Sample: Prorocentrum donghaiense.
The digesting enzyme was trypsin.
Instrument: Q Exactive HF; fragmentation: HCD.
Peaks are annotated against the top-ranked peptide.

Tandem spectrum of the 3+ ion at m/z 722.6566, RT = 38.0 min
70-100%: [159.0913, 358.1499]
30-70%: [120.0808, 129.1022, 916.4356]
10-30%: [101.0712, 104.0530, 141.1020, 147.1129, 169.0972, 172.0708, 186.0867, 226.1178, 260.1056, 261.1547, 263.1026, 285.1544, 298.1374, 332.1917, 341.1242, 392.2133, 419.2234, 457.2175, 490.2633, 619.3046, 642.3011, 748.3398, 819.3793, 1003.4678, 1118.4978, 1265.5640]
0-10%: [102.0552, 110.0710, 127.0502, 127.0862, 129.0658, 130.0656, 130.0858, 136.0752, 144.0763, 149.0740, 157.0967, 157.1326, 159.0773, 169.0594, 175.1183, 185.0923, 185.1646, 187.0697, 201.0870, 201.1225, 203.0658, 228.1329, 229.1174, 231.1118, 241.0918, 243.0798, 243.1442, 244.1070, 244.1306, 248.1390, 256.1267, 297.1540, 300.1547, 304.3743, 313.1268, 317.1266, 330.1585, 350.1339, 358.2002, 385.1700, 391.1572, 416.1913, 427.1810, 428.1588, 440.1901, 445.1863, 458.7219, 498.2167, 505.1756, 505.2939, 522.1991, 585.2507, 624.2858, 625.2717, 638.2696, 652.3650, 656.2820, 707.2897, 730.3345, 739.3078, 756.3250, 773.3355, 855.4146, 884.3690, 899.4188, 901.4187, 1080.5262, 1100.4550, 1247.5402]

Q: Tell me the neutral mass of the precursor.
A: The value is 2164.948 Da, the product of (m/z − 1.00728) and 3.

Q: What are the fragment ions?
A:
* 147.1129 = y1
* 261.1547 = y2
* 332.1917 = y3
* 419.2234 = y4
* 490.2633 = y5
* 619.3046 = y6
* 748.3398 = y7
* 819.3793 = y8
* 916.4356 = y9
* 458.7219 = y9^2+
* 1003.4678 = y10
* 1118.4978 = y11
* 1265.5640 = y12
* 172.0708 = b2
* 358.1499 = b3
* 457.2175 = b4
* 642.3011 = b6
* 773.3355 = b7
* 129.1022 = y1-H2O
* 130.0858 = y1-NH3
* 243.1442 = y2-H2O
* 244.1306 = y2-NH3
* 730.3345 = y7-H2O
* 899.4188 = y9-NH3
* 1247.5402 = y12-H2O
* 341.1242 = b3-NH3
* 440.1901 = b4-NH3
* 624.2858 = b6-H2O
* 625.2717 = b6-NH3
* 884.3690 = b8-NH3
* 144.0763 = a2
* 330.1585 = a3
* 141.1020 = int. PA-CO
* 157.0967 = int. VG
* 159.0773 = int. AS
* 169.0972 = int. PA
* 185.0923 = int. SP
* 186.0867 = int. GQ
* 201.0870 = int. AE
* 203.0658 = int. DS
* 244.1070 = int. GW
* 256.1267 = int. SPA
* 260.1056 = int. QM
* 263.1026 = int. FD
* 285.1544 = int. VGQ
* 298.1374 = int. PAE
* 317.1266 = int. GQM
* 350.1339 = int. FDS
* 385.1700 = int. SPAE
* 391.1572 = int. QFD
* 427.1810 = int. PAEE
* 445.1863 = int. GQMQ
* 498.2167 = int. PAEEA
* 522.1991 = int. MQFD
* 585.2507 = int. PAEEAS
* 101.0712 = immonium Q
* 102.0552 = immonium E
* 104.0530 = immonium M
* 120.0808 = immonium F
* 159.0913 = immonium W

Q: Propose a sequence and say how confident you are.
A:
* NGWVGQMQFDSPAEEASANK [0.99]

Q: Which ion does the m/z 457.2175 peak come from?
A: m/z 457.2175 represents b4, namely the first 4 residues (NGWV), charge 1+.